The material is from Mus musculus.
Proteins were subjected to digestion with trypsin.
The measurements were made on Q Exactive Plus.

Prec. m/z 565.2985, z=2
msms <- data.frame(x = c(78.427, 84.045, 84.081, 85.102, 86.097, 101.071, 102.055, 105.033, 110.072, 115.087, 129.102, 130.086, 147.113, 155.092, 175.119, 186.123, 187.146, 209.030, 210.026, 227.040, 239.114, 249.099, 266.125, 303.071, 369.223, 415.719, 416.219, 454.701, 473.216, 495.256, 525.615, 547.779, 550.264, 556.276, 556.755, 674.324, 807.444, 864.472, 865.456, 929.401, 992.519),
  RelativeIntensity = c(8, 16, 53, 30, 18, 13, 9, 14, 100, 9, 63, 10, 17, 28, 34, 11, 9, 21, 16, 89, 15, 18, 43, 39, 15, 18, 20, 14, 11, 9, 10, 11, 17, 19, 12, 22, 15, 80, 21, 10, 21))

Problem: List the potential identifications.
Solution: HQGPGGNLPPR
Certainty: confident

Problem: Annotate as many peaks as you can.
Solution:
  84.05 immonium Q-NH3
  86.10 immonium L/I
  101.07 immonium Q
  110.07 immonium H
  175.12 y1
  239.11 b5²⁺
  249.10 b2-NH3
  266.13 b2
  369.22 y3
  807.44 y8
  864.47 y9
  992.52 y10

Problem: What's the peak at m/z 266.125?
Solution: m/z 266.125 corresponds to b2, i.e. the first 2 residues (HQ), charge 1+.

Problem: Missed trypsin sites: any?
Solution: The peptide contains none.